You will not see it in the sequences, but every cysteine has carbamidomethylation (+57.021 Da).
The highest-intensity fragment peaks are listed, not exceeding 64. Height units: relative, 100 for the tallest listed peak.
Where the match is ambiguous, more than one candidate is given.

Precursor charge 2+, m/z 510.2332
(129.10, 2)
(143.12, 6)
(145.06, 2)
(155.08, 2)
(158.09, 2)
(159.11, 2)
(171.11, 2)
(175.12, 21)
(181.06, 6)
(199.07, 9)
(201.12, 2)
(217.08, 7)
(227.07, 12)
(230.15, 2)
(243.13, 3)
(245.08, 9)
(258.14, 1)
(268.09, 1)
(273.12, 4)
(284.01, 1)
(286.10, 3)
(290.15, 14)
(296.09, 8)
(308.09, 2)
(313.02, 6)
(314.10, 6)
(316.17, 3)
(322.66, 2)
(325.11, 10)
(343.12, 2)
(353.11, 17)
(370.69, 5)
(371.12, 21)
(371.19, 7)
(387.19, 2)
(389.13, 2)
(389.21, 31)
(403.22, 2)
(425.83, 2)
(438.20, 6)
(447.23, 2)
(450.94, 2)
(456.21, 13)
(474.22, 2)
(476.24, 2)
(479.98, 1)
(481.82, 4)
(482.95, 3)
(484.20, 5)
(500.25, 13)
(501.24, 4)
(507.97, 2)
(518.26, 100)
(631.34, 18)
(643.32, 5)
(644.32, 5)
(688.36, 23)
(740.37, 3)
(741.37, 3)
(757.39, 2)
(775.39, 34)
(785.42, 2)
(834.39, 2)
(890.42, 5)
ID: EDSGIQ[Deamidated]VDR, probability 99%
Calculated monoisotopic mass: 1018.4567 Da; Precursor error: -4.8 ppm; Intensity explained: 70%; Backbone bonds with an ion: 8 of 8; Organism: Homo sapiens; Neutral mass: 1018.452 Da
Labelled peaks:
  143.12 GI-CO internal
  145.06 SG internal
  158.09 y1-NH3
  171.11 GI internal
  175.12 y1
  217.08 a2
  227.07 b2-H2O
  243.13 IQ[Deamidated] internal
  245.08 b2
  258.14 SGI internal
  273.12 y2-NH3
  290.15 y2
  314.10 b3-H2O
  316.17 y5++
  371.12 b4-H2O
  387.19 SGIQ[Deamidated] internal
  389.13 b4
  389.21 y3
  484.20 b5-H2O
  500.25 y4-H2O
  518.26 y4
  631.34 y5
  688.36 y6
  757.39 y7-H2O
  775.39 y7
  890.42 y8

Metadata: Biological source: Homo sapiens. Digestion enzyme: trypsin. Tandem mass spectra were obtained by HCD.